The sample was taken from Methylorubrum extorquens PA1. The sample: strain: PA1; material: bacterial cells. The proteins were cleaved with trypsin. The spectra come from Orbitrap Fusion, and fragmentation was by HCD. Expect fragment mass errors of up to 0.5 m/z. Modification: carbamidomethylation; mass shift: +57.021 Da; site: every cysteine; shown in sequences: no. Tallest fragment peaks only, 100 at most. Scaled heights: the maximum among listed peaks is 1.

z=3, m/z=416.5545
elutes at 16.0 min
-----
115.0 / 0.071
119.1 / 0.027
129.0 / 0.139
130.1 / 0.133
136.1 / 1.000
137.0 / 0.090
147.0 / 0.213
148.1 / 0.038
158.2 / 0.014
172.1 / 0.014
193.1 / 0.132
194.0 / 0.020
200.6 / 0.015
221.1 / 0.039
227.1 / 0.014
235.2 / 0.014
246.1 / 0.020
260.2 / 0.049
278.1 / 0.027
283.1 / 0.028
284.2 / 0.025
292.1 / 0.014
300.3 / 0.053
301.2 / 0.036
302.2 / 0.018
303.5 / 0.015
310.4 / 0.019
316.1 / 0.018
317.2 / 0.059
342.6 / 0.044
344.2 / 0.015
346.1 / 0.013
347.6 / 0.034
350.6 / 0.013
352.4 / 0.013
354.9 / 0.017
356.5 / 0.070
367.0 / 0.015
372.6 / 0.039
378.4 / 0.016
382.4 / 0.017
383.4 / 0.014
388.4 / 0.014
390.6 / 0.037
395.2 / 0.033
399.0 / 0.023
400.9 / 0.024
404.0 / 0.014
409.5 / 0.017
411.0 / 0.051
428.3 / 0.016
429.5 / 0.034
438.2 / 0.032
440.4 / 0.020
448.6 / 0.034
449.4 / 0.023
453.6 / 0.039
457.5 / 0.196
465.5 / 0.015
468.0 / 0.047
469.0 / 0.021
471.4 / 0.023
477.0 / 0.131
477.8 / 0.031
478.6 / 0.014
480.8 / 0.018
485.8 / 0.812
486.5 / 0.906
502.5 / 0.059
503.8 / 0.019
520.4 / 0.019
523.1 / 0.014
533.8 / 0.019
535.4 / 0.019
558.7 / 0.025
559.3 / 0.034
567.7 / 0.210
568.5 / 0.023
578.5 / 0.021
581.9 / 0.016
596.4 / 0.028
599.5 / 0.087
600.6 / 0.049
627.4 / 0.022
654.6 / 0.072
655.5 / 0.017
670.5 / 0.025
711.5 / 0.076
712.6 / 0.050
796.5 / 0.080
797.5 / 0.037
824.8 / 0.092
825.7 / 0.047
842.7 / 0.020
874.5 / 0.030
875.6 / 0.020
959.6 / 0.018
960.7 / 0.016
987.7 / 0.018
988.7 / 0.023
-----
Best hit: GGYGSRAPGQGLK
Assignment confidence: 0.99
Close rivals: none close
PTMs: none
Molecular formula: C53H86N18O17
Monoisotopic mass: 1246.6418 Da
Mass error: -0.1 ppm
Matched intensity: 45%
Bonds covered: 6 of 12
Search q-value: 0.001
From protein: Carbamoyl phosphate synthase small chain (carA, A0AAX3WGI1)
Organism: Methylorubrum extorquens
Observed mass: 1246.642 Da
Order not fixed by the main ion series: G4-R6, P8-G11
Fragment matches:
147.0 → y1
260.2 → y2
599.5 → y6
670.5 → y7
485.8 → y10++
567.7 → y11++
115.0 → b2
278.1 → b3
988.7 → b11
129.0 → y1-H2O
477.0 → y10-H2O++
457.5 → y9++ or b10-H2O++
136.1 → imm(Y)